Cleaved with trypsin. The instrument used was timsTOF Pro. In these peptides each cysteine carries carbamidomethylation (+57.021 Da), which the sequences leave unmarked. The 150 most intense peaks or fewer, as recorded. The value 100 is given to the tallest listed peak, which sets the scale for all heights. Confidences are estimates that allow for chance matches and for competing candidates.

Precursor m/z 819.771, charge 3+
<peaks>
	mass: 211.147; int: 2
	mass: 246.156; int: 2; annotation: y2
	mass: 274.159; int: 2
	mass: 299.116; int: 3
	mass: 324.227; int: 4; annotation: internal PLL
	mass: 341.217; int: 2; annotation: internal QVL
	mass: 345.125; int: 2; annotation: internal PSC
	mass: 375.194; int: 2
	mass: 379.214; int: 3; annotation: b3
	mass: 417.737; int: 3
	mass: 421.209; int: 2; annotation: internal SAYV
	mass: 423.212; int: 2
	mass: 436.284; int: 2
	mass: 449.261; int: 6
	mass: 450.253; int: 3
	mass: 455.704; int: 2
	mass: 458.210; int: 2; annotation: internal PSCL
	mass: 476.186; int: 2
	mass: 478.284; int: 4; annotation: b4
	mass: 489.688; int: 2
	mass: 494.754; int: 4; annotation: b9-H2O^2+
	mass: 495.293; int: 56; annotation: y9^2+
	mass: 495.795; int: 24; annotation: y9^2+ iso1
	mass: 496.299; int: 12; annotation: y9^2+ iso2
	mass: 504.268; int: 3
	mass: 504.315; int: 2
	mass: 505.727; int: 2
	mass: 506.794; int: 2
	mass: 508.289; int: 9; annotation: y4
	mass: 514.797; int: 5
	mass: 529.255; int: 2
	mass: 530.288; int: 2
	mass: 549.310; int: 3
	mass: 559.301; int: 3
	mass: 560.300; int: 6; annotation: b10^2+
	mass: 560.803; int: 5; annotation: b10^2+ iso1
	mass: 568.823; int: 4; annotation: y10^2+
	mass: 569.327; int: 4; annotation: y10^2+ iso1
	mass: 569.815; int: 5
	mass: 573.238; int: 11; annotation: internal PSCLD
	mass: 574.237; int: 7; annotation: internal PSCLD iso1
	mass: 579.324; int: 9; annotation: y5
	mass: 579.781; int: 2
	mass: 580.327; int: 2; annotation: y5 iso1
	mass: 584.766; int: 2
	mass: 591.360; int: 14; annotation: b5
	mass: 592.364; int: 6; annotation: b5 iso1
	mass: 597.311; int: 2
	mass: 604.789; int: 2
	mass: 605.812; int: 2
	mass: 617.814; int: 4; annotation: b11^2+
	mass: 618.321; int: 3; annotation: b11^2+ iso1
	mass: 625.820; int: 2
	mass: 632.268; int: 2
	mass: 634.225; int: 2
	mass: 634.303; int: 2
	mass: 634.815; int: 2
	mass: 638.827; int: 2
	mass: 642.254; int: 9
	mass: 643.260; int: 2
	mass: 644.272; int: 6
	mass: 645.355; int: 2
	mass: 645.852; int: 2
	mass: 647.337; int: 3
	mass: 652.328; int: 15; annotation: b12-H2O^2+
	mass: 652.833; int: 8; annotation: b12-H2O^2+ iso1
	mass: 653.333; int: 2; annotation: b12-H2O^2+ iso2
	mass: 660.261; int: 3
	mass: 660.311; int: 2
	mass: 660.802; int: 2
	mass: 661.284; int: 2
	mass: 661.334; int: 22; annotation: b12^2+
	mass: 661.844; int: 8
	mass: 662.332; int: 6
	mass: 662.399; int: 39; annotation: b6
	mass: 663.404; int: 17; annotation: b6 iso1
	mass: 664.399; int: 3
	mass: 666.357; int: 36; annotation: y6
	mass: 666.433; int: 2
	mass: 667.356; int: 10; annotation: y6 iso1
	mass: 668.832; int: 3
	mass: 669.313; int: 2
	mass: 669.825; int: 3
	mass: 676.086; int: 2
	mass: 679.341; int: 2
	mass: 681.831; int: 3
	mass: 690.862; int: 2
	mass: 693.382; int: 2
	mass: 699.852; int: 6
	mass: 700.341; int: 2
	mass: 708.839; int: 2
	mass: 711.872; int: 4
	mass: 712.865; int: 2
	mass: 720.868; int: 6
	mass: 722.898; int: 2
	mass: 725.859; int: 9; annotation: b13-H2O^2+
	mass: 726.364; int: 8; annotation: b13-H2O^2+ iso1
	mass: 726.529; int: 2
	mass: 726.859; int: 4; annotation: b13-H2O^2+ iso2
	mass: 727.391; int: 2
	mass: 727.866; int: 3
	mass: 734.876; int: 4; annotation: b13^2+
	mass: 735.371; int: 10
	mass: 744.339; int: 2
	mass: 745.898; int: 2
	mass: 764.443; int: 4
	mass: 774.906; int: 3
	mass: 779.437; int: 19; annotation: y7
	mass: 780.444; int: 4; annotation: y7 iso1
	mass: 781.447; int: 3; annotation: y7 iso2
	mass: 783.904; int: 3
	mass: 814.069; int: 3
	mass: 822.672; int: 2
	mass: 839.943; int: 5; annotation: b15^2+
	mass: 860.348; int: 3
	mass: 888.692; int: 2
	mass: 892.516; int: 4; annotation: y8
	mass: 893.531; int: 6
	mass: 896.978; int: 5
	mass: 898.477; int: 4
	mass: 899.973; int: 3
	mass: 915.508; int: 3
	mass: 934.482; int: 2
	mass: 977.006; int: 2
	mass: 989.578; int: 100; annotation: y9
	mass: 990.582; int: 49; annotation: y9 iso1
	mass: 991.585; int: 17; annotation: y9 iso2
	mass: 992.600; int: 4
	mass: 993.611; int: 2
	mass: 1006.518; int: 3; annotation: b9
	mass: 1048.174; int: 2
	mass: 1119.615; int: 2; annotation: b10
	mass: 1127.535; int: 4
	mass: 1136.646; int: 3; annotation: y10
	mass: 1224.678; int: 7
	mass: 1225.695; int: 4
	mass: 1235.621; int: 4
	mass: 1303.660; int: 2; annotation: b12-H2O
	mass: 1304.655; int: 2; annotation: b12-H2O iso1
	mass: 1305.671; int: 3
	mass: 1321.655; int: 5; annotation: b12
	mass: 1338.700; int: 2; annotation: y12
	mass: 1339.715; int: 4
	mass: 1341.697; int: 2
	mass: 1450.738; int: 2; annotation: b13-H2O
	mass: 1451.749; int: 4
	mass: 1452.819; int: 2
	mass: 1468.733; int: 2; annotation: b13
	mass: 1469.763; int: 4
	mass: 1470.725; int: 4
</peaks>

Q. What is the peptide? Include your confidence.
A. IHQVLAPSCLDSFPLLSAYVAR
Certainty: 99%
Runners-up: none close